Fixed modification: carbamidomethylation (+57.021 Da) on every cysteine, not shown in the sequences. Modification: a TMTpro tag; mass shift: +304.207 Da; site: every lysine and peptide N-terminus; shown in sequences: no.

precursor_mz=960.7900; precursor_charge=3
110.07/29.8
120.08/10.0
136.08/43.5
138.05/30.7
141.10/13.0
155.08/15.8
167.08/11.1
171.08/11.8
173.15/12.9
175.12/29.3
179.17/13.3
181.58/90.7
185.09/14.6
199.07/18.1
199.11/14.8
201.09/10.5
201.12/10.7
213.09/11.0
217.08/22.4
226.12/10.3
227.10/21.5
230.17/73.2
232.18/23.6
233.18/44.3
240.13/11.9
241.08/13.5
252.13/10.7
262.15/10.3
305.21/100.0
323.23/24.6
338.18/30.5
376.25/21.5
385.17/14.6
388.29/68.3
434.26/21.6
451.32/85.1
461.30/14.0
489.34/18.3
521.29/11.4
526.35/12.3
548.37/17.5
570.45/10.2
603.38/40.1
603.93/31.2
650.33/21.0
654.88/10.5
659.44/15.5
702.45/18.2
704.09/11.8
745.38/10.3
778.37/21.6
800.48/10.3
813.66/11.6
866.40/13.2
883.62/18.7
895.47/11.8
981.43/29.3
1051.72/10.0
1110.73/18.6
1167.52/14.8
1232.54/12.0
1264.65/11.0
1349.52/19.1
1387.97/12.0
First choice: ESESEDS[+79.9663]S[+79.9663]DDEPLIKK (prob. 95%)
Molecular formula: C97[13C]21H195N21[15N]6O50P2 | Precursor error: -2.3 ppm | Share of listed intensity explained: 24% | Cleavages seen: 8 of 15 | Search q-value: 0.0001 | Protein: Protein DEK (DEK, P35659) | Location: 300-315 | Taxon: Homo sapiens | Measured neutral mass: 2879.348 Da | Residues the ladder does not order: S4-E5, S7-E11, P12-I14
Fragment annotation: 305.21: intact tag; 434.26: b1; 451.32: y1; 521.29: b2; 603.93: y5++; 650.33: b3; 659.44: y6-H2O++; 866.40: b5; 883.62: y2; 981.43: b6

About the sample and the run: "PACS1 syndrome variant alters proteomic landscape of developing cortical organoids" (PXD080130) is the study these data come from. Biological source: Homo sapiens. The sample: material: cortical organoids. Cleaved with trypsin. Tandem mass spectra were obtained on Orbitrap Fusion Lumos by means of HCD fragmentation.